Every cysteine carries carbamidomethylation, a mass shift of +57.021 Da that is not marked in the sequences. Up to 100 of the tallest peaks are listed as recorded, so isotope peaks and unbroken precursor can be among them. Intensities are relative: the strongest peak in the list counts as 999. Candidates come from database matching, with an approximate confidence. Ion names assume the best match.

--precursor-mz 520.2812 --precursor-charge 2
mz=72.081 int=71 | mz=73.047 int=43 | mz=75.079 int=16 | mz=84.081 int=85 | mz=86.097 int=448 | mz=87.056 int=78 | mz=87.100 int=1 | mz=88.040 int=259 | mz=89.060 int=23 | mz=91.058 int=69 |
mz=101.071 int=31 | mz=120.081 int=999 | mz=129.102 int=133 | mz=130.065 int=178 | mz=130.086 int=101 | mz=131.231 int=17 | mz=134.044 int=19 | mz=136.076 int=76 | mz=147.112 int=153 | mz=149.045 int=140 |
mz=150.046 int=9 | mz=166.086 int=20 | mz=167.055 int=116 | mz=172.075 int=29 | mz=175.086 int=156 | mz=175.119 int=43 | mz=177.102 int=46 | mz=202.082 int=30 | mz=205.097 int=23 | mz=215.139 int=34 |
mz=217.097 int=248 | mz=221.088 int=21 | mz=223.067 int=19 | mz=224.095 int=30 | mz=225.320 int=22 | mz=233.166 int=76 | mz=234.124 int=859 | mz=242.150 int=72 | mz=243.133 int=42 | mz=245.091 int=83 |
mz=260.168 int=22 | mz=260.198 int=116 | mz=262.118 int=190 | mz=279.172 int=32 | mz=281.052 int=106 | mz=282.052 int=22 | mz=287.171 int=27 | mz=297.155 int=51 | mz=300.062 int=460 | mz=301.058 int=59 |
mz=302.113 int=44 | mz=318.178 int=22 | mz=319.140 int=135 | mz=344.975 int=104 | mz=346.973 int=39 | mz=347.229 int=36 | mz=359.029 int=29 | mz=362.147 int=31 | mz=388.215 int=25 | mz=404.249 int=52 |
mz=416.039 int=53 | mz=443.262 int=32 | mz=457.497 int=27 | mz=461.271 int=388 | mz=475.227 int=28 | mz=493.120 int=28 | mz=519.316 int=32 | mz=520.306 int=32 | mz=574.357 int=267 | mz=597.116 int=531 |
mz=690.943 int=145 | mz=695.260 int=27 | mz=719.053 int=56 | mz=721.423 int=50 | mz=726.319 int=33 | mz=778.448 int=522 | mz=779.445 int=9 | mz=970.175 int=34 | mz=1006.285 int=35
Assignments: {"147.11": "y1 +K", "260.20": "y2 +L", "347.23": "y3 +S", "404.25": "y4 +G", "461.27": "y5 +G", "574.36": "y6 +I", "721.42": "y7 +F", "778.45": "y8 +G", "262.12": "b2 +NF", "319.14": "b3 +G", "129.10": "y1-H2O", "130.09": "y1-NH3", "443.26": "y5-H2O", "279.17": "y6-NH3 2+", "245.09": "b2-NH3", "302.11": "b3-NH3", "87.06": "a1", "234.12": "a2", "177.10": "FG-CO internal", "202.08": "GGS internal", "205.10": "FG internal", "318.18": "GFI internal", "84.08": "Imm-K-NH3", "86.10": "Imm-L/I", "120.08": "Imm-F", "87.10": "Imm-L/I isotope", "779.45": "y8 isotope"}
Suggested sequence: NFGFIGGSLK
Estimated confidence: 99%
Modified residues: none; Molecular formula: C49H74N12O13; Calculated monoisotopic mass: 1038.5498 Da; Explained intensity: 56%; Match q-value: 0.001

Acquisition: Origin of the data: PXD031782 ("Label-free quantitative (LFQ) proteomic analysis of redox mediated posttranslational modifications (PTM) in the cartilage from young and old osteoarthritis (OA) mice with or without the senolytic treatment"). Species of origin: Mus musculus. The sample: strain: C57BL/6; material: knee joint cartilage; health: osteoarthritis (anterior cruciate ligament transection). Digestion of the proteins employed trypsin. The mass spectrometer used for acquisition was Q Exactive HF.